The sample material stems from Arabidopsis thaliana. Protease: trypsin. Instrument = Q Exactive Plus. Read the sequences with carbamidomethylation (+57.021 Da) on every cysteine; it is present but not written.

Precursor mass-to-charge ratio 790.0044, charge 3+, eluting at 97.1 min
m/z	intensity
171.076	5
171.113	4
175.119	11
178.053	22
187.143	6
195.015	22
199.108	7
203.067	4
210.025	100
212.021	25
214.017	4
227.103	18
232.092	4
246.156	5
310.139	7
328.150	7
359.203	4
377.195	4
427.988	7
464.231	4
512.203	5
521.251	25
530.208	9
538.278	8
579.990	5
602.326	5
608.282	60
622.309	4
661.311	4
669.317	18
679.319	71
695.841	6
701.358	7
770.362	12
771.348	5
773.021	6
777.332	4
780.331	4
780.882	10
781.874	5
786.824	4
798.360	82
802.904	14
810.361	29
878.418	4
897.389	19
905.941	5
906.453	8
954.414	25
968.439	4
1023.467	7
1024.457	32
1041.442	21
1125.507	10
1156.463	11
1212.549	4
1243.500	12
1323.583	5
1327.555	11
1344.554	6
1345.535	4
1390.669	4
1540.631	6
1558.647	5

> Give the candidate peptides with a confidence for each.
ARFYMEPETSDSGSMASGSMAR (prob. 99%)

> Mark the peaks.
{"798.360": "b6", "679.319": "y7", "608.282": "y6", "1024.457": "b8", "810.361": "y8", "521.251": "y5", "954.414": "y10", "1041.442": "y11", "897.389": "y9", "669.317": "b5", "227.103": "internal EP", "770.362": "a6", "1243.500": "y13", "175.119": "y1", "1156.463": "y12", "1327.555": "b11", "1125.507": "b9", "530.208": "internal PETSD", "538.278": "b4", "310.139": "internal PET-H2O", "328.150": "internal PET", "199.108": "internal EP-CO", "1344.554": "y14", "1540.631": "b14-H2O", "246.156": "y2", "1558.647": "b14", "203.067": "internal SD", "464.231": "y4", "661.311": "y7-H2O", "232.092": "internal SGS", "377.195": "y3"}

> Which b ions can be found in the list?
b4, b5, b6, b8, b9, b11 and b14.